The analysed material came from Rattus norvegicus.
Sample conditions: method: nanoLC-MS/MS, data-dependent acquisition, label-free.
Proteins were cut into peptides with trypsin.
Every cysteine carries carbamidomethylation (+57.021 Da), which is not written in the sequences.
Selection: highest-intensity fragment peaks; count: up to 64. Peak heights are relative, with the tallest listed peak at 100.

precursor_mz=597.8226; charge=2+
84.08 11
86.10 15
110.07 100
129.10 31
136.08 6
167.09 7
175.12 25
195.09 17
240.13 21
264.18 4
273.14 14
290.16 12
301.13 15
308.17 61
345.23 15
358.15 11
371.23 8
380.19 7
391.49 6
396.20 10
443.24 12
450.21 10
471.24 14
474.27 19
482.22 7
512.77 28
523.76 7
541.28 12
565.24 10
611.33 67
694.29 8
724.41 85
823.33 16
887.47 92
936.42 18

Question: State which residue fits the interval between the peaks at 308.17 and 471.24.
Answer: The interval measures 163.07 and matches tyrosine (Y), residue mass 163.06.

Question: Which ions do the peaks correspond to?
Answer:
ion	m/z
y1	175.12
y3	345.23
y4	474.27
y5	611.33
y6	724.41
y7	887.47
y8^2	512.77
y9^2	541.28
b3	308.17
b4	471.24
b3-H2O	290.16
a4	443.24
int GH-CO	167.09
int GH	195.09
int HY-CO	273.14
int HY	301.13
int GHY	358.15
int LHE	380.19
imm. L/I	86.10
imm. H	110.07
imm. Y	136.08

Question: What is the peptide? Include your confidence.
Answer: LGHYLHEVAR, probability 0.99

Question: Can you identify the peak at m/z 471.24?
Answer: You are looking at b4 at m/z 471.24, which corresponds to the first 4 residues (LGHY), charge 1+.